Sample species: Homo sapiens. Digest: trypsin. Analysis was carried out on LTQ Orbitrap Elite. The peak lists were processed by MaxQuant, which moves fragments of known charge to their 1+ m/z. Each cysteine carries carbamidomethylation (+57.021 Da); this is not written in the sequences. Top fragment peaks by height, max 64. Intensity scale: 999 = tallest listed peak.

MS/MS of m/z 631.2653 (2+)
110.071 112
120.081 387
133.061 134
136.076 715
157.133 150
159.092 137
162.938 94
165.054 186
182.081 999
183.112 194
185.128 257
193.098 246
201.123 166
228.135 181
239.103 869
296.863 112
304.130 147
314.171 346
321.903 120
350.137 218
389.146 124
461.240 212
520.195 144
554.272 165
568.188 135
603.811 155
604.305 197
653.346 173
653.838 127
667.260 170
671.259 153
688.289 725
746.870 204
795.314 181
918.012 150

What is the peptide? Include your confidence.
FMCEVQVEGY
Certainty: secure, 99%

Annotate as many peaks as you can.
{"120.081": "F immonium", "136.076": "Y immonium", "182.081": "y1", "228.135": "int. VQ", "239.103": "y2", "350.137": "y3-H2O", "389.146": "int. CEV", "568.188": "b4", "667.260": "b5", "795.314": "b6"}

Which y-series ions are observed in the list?
y1 and y2.

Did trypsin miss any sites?
Zero missed sites.

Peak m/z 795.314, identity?
m/z 795.314 is labelled b6, which refers to the first 6 residues (FMCEVQ), charge 1+.